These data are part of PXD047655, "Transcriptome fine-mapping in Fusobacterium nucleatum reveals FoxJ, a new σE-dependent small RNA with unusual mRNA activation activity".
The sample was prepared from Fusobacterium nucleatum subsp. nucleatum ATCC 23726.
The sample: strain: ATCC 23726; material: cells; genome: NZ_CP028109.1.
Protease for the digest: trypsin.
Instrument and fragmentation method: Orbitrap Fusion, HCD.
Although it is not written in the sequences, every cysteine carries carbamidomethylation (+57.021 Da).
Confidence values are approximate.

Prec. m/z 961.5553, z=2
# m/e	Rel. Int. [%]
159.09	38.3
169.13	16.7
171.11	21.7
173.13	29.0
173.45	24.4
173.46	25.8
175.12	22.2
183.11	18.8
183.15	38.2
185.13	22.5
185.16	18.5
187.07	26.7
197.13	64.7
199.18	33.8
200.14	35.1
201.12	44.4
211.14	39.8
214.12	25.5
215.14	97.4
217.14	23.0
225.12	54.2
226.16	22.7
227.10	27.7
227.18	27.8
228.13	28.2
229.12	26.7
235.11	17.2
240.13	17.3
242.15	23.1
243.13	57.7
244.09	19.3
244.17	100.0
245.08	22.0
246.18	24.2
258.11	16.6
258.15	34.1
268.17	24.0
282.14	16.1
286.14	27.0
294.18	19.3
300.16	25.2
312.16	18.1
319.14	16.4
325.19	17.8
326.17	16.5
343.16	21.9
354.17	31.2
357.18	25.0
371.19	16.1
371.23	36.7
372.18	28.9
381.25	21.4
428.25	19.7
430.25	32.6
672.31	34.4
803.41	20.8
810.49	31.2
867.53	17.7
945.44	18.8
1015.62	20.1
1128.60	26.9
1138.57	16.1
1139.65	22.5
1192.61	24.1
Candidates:
  IKEGIELLDTPGILWPK	probable, 90%
PTMs: none | Error: +1.9 ppm | Intensity explained: 17% | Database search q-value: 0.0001 | Species: Fusobacterium nucleatum | Stretches of unproven order: I1-E3, I5-L7, L8-T10, P11-L14, P16-K17
What each peak is: {"imm. W": 159.09, "y2-H2O": 226.16, "y2": 244.17, "b3": 371.23, "b4": 428.25, "y3": 430.25, "y7": 810.49, "y10": 1139.65}